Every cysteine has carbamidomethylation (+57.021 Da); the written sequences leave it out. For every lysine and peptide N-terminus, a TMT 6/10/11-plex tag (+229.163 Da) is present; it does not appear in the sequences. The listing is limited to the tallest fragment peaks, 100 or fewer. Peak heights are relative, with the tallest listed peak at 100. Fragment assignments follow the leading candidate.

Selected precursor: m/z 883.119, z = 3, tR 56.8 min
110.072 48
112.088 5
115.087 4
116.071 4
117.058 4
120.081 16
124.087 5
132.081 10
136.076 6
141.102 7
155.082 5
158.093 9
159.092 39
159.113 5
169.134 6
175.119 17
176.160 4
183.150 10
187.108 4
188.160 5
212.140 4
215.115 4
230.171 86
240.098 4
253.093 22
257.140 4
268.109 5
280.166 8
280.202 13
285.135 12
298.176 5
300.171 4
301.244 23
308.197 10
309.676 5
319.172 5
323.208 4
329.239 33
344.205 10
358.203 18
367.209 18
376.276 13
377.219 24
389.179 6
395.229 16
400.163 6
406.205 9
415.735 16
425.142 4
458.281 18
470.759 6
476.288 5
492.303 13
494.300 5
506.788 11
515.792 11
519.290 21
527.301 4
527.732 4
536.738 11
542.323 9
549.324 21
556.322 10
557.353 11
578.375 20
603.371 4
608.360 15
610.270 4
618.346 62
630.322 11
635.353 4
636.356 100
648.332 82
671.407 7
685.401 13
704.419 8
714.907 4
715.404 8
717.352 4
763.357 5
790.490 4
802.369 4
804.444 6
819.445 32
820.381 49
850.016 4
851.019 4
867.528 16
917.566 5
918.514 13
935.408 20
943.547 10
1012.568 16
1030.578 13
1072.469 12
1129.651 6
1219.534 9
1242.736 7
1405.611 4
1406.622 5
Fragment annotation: 175.119 = y1 +R; 319.172 = y3 +SG; 406.205 = y4 +S; 519.290 = y5 +I; 648.332 = y6 +E; 763.357 = y7 +N[Deamidated]; 820.381 = y8 +G; 935.408 = y9 +D; 1072.469 = y10 +H; 536.738 = y10++; 1219.534 = y11 +F; 610.270 = y11++; 1405.611 = y12 +W; 329.239 = b1 +V; 492.303 = b2 +Y; 549.324 = b3 +G; 636.356 = b4 +S; 943.547 = b7 +PPI; 1030.578 = b8 +S; 1129.651 = b9 +V; 1242.736 = b10 +L; 158.093 = y1-NH3; 215.115 = y2-NH3; 389.179 = y4-NH3; 630.322 = y6-H2O; 802.369 = y8-H2O; 527.732 = y10-H2O++; 618.346 = b4-H2O; 715.404 = b5-H2O; 1012.568 = b8-H2O; 301.244 = a1; 608.360 = a4; 159.113 = internal-SV-CO; 187.108 = internal-SV; 253.093 = internal-HD; 257.140 = internal-FH-CO; 280.166 = internal-PIS-H2O; 285.135 = internal-FH; 298.176 = internal-PIS; 300.171 = internal-LW; 308.197 = internal-PPI; 395.229 = internal-SPPI; 400.163 = internal-FHD; 425.142 = internal-HDGN[Deamidated]; 494.300 = internal-PPISV; 110.072 = immonium H; 112.088 = immonium R-NH3; 120.081 = immonium F; 136.076 = immonium Y; 159.092 = immonium W; 230.171 = intact tag; 1406.622 = y12 isotope
Assignment: VYGSPPISVLWFHDGN[Deamidated]EISSGR [near certain]
Modified residues: deamidation on N16 | Molecular formula: C118[13C]4H180N29[15N]O36 | Monoisotopic mass: 2646.3281 Da | Bond coverage: 18 of 21 | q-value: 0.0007 | Protein match: Titin (Ttn, A2ASS6) | Taxon: Mus musculus | Precursor neutral mass: 2646.335 Da | Order not fixed by the main ion series: P5-I7, S20-G21

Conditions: Sampled organism(s): Mus musculus. The sample: strain: C57BL/6 background; material: tibialis anterior muscle; health: mixed: healthy and Duchenne muscular dystrophy models; multiplexed genotypes: wild type, mdx, mdx52 (3 mice each); fraction: IEF fraction 43. enzyme=trypsin. Measured on Q Exactive (HCD).